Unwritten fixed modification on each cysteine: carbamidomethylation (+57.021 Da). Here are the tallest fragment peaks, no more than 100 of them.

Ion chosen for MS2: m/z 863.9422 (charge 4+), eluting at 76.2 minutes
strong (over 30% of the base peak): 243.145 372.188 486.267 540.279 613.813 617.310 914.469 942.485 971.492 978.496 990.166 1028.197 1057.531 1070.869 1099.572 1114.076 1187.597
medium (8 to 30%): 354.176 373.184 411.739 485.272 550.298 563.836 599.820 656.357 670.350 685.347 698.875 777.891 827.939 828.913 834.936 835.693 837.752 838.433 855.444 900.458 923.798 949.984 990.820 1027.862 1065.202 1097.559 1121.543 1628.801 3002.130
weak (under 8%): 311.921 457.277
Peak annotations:
243.145 → b2
354.176 → b3-H2O
372.188 → b3
457.277 → a4
485.272 → b4
486.267 → y5
540.279 → b10 2+
550.298 → y11 2+
613.813 → b11 2+
617.310 → y6
670.350 → b12 2+
685.347 → b6
698.875 → b13 2+
777.891 → b15 2+
837.752 → y26 3+
900.458 → y19 2+
914.469 → y9
942.485 → b9
949.984 → y20 2+
971.492 → y10
978.496 → y21 2+
990.166 → y31 3+
1027.862 → y32 3+
1057.531 → y23 2+
1070.869 → y33 3+
1099.572 → y11
1114.076 → y24 2+
1187.597 → y25 2+
Peptide: NKELAESGIHFIGTGVSGGEEGALKGPSIMPGGQK [99%]
Modified residues: none
Chemical formula: C149H242N42O50S
Organism: Bacillus subtilis
Neutral mass: 3451.740 Da
Residues the ladder does not order: N1-K2, A5-E6, S7-I9, S17-L24, P27-I29, P31-K35

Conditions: Organisms in this study: Escherichia coli and Bacillus subtilis subsp. subtilis 6051-HGW. Sample conditions: strain: ATCC 6051; material: cells; medium: Bacillus minimal medium with glucose; treatment: glucose-2-13C labeling; dose: 0% 13C2 glucose (natural abundance). Digested with trypsin. Fragment spectra were generated by HCD and measured on Q Exactive Plus.